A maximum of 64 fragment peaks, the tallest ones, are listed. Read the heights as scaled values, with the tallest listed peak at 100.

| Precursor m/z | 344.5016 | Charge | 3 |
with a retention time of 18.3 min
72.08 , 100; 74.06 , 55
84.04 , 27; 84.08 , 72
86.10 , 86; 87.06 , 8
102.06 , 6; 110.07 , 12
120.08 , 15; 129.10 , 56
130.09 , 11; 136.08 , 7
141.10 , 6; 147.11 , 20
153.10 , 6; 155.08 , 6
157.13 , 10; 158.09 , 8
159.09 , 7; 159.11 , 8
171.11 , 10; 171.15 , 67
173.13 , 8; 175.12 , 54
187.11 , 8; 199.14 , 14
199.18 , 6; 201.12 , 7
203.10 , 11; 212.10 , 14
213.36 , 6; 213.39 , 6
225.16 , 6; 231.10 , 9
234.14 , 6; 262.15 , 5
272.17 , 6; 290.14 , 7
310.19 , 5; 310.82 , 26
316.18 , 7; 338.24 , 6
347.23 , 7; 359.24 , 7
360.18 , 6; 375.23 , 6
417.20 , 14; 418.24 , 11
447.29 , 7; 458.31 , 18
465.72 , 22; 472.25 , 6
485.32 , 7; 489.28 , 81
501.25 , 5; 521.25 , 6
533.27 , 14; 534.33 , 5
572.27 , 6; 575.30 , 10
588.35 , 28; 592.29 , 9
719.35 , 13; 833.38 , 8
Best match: TPNWDKDR [99%]
Monoisotopic mass: 1030.4832 Da
Precursor mass error: -0.2 ppm
Explained intensity: 30%
Bonds covered: 7 of 7
Observed mass: 1030.483 Da
Annotation:
84.08 → immonium K-NH3
74.06 → a1
175.12 → y1
310.82 → y7³⁺
465.72 → y7²⁺
533.27 → y4
417.20 → y6²⁺
719.35 → y5
418.24 → y3
171.11 → a2
87.06 → immonium N
833.38 → y6
158.09 → y1-NH3
290.14 → y2
159.09 → immonium W
360.18 → y5²⁺

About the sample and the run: Sample: Maribacter sp. MAR_2009_72. Recorded for this sample: strain: MAR_2009_72 (DSM 29384); material: cells; medium: HaHa_100V with 0.3 g/L casamino acids; treatment: galactose; dose: 2 g/L; time: harvest at OD600 0.25. The peptides come from proteins digested with trypsin. MS instrument: Q Exactive HF | fragmentation: HCD.